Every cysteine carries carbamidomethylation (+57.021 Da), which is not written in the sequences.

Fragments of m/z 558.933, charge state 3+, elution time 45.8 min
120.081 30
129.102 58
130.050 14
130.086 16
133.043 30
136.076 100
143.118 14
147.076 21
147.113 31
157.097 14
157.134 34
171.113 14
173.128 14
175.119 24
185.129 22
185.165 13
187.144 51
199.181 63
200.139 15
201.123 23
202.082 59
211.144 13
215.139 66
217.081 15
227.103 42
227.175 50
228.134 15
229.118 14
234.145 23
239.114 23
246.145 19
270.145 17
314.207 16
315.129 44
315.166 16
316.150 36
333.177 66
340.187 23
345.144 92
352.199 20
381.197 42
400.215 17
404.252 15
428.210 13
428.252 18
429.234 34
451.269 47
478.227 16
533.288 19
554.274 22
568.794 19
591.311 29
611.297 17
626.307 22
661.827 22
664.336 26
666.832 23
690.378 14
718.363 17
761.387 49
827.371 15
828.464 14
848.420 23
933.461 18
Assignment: HTIVCTDSPMEAVSK [very strong]
Calculated monoisotopic mass: 1673.7753 Da
Explained intensity: 25%
Source protein: Ribosomal protein L10e (GL50803_0010341, A8B2F3)
Residues: 144-158
Species: Giardia intestinalis
Observed mass: 1673.777 Da
Identified fragments: {"y1-H2O": 129.102, "y7": 761.387, "b4": 451.269, "y7++": 381.197, "y1": 147.113, "Imm-C(cam)": 133.043, "y6": 664.336, "b2": 239.114, "y8": 848.420, "y2": 234.145, "b3": 352.199, "b5": 611.297, "int TIV": 314.207, "y1-NH3": 130.086, "b7": 827.371, "y4": 404.252}

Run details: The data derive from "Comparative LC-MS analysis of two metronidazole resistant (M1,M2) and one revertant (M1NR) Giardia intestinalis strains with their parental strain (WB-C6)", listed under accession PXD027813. Sample origin: Giardia lamblia ATCC 50803. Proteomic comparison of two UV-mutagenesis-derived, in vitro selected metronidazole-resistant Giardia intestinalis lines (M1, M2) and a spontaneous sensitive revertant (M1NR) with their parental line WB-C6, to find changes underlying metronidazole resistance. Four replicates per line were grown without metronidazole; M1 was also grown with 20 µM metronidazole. Conditions of this sample: material: trophozoite cells; medium: TYI-S-33; strain: WB-C6; genotype: parental, metronidazole sensitive. Protease for the digest: trypsin. Fragment spectra were generated by HCD and measured on Q Exactive Plus.